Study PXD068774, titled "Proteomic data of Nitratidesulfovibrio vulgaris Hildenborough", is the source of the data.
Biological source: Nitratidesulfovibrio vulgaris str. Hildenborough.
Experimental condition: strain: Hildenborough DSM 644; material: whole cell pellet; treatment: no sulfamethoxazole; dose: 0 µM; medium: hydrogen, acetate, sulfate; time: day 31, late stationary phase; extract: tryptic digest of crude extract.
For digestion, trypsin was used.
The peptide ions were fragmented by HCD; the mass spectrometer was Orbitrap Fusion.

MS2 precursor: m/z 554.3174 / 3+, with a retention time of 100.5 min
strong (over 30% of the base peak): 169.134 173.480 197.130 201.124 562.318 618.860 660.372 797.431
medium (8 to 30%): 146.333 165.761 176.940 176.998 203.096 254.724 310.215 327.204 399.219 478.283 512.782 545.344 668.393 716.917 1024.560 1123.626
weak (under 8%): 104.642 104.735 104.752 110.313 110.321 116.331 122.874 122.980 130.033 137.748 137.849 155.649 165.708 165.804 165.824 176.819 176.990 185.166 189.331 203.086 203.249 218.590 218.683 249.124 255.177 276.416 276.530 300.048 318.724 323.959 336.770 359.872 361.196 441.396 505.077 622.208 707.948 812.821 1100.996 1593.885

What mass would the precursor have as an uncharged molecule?
From (m/z − 1.00728) × 3 we get 1659.930 Da.

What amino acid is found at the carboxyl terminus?
R = arginine.

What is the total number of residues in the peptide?
Residues: 15.

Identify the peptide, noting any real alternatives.
DIPVLVNIHDVTLGR, 0.99

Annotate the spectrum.
* 201.124 = a2
* 310.215 = int. IPV
* 327.204 = int. LVN
* 399.219 = y7(2+)
* 478.283 = y13(3+)
* 512.782 = y9(2+)
* 545.344 = y5
* 562.318 = y10(2+)
* 618.860 = y11(2+)
* 660.372 = y6
* 668.393 = y12(2+)
* 716.917 = y13(2+)
* 797.431 = y7
* 1024.560 = y9
* 1123.626 = y10